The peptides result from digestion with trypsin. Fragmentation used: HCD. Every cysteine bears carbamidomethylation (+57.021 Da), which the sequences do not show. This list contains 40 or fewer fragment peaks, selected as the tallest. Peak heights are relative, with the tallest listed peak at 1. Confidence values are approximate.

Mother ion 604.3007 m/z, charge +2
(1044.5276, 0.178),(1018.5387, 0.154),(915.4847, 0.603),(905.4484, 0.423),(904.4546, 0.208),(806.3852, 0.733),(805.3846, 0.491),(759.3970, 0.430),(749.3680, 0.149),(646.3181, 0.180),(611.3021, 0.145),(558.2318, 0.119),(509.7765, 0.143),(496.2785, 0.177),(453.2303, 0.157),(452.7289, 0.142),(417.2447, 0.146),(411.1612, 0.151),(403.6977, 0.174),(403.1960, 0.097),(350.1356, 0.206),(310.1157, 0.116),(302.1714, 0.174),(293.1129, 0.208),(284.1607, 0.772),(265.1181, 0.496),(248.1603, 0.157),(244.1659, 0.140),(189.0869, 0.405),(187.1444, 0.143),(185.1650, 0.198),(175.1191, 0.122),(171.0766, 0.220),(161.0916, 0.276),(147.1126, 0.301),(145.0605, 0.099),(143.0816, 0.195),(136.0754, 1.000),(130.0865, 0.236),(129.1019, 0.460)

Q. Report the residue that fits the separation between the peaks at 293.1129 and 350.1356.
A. It works out to 57.0227, which fits glycine (G) (residue mass 57.0215).

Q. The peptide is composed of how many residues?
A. It has 10 residues.

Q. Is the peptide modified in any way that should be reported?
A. None to report.

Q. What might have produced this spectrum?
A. YEGVLNDIER (99%)

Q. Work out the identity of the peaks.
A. Imm-Y at 136.0754 | y1 at 175.1191 | a2 at 265.1181 | b2 at 293.1129 | b3 at 350.1356 | y3 at 417.2447 | y5 at 646.3181 | y6 at 759.3970 | b8 at 904.4546 | y8 at 915.4847 | y9 at 1044.5276
Further peaks fit a co-eluting peptide: STLVGHDTFTK (2+, m/z 603.31): y1 at 147.1126 | b2 at 189.0869 | y2 at 248.1603 | b3 at 302.1714 | y4 at 496.2785 | y5 at 611.3021 | y7 at 805.3846